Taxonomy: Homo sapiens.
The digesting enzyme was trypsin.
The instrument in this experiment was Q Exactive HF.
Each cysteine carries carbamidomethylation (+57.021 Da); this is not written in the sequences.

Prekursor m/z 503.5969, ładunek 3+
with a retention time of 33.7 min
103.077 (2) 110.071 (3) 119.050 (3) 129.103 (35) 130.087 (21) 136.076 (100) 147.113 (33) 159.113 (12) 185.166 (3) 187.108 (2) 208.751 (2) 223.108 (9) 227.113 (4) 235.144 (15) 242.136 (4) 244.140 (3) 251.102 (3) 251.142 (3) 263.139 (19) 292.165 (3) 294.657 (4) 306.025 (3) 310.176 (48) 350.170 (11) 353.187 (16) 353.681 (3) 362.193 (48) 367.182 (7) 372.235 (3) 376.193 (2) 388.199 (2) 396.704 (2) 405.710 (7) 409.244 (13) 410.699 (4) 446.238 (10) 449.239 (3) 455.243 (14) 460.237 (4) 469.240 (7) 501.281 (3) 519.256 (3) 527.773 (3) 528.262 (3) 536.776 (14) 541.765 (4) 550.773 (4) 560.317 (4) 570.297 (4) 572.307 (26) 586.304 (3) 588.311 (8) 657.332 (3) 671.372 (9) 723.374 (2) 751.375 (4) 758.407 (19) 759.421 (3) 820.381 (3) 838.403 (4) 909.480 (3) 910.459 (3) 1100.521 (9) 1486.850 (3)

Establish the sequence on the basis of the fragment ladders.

Precursor record: m/z 503.5969 | charge 3+ | neutral mass 1507.769 Da.

Take water plus a proton (19.018) as the start and read the y series from the C-terminus:
y1 147.113: +128.095 = K
y2 310.176: +163.063 = Y
y3 409.244: +99.068 = V
y4 572.307: +163.063 = Y
y5 671.372: +99.065 = V
y6 758.407: +87.035 = S
From the last y ion to the whole peptide (MH+): 750.37 = an open gap

b fragments, read from the N-terminus, starting with one proton (1.007):
b2 244.140: +243.133 = possibly D + K, or R + S
b3 372.235: +128.095 = K
b4 501.281: +129.046 = E
b5 588.311: +87.030 = S
b6 751.375: +163.064 = Y
b7 838.403: +87.028 = S
b9 1100.521: +262.118 = possibly V + Y
From the final b ion to the whole peptide (MH+ minus water): 390.24 = an open gap

Putting the steps together: {243.133}KESYSVYVYK. This is not a full sequence.

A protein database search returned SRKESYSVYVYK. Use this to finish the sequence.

243.133: SR, 243.133 by calculation
Calculated mass 1507.767 Da; observed 1507.769 Da.

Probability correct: 99%
Marked peaks: 129.103 y_1-H2O, 130.087 y_1-NH3, 136.076 imm. Y, 147.113 y_1, 159.113 int(SV-CO), 187.108 int(SV), 223.108 int(SY-CO), 227.113 b_2-NH3, 235.144 int(VY-CO), 242.136 b_4-H2O(2+), 244.140 b_2, 251.102 int(SY), 251.142 b_4(2+), 263.139 int(VY), 292.165 y_2-H2O, 294.657 b_5(2+), 310.176 y_2, 350.170 int(YSV), 367.182 b_6-H2O(2+), 372.235 b_3, 376.193 b_6(2+), 409.244 y_3, 410.699 b_7-H2O(2+), 449.239 int(SVYV), 460.237 b_8-H2O(2+), 469.240 b_8(2+), 501.281 b_4, 541.765 b_9-H2O(2+), 550.773 b_9(2+), 560.317 a_5, 570.297 b_5-H2O, 572.307 y_4, 588.311 b_5, 671.372 y_5, 723.374 a_6, 751.375 b_6, 758.407 y_6, 838.403 b_7, 1100.521 b_9